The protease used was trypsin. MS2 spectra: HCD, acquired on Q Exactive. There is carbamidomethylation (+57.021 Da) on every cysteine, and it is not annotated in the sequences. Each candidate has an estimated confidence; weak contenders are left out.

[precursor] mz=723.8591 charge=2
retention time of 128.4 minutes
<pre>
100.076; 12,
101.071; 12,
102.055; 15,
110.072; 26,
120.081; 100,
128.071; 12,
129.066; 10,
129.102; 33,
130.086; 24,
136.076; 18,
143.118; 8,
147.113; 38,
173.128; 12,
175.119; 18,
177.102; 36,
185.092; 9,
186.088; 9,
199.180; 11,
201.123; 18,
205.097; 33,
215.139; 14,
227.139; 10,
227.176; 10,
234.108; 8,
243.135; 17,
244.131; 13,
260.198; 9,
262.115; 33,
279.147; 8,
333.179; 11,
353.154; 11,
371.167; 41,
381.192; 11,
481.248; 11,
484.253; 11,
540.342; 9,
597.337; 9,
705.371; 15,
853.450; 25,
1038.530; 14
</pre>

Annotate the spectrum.
101.071 (immonium Q) | 110.072 (immonium H) | 120.081 (immonium F) | 129.066 (y1-H2O) | 177.102 (a2) | 186.088 (internal GQ) | 199.180 (internal LI-CO) | 205.097 (b2) | 227.176 (internal LI) | 234.108 (y2) | 262.115 (b3) | 353.154 (y3-H2O) | 371.167 (y3) | 484.253 (y4) | 597.337 (y5) | 853.450 (y9) | 1038.530 (y11)

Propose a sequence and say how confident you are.
GFGFGQGAGALIHSQ (near certain)

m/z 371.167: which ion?
The signal at m/z 371.167 corresponds to y3, namely the last 3 residues (HSQ), charge 1+.

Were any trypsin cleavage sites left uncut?
No missed sites.

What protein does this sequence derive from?
Cysteine and glycine-rich protein 1 (CSRP1, A0A674GZ97), residues 192 to 206.

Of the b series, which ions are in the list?
b2 and b3.